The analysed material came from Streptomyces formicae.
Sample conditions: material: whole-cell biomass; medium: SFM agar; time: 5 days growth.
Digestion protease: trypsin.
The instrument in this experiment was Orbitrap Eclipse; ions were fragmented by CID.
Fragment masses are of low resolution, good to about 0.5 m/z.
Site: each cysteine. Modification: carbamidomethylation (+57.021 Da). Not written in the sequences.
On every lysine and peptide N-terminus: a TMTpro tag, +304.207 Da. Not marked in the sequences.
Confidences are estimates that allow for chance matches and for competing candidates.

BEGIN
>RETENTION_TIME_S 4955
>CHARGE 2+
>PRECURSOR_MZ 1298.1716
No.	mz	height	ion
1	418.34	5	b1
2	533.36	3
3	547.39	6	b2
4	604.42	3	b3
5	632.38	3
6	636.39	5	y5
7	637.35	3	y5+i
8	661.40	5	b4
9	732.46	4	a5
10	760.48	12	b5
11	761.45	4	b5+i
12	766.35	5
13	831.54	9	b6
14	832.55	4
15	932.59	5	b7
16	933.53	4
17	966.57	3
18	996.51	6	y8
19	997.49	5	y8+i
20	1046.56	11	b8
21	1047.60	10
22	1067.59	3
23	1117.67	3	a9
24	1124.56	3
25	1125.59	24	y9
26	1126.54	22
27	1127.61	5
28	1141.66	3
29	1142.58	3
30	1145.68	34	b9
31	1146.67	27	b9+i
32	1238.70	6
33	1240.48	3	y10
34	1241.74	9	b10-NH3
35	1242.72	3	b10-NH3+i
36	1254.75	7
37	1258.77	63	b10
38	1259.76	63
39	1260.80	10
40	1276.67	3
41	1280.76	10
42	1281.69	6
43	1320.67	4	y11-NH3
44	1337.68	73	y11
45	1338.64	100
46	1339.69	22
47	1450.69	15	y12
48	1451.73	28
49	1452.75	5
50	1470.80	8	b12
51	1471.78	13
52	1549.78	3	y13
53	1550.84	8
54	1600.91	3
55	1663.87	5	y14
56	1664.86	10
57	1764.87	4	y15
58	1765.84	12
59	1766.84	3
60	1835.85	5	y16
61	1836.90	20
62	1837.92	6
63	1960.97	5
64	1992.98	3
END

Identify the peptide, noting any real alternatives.
IEGGVATNVIPDECTVTVNFR, firm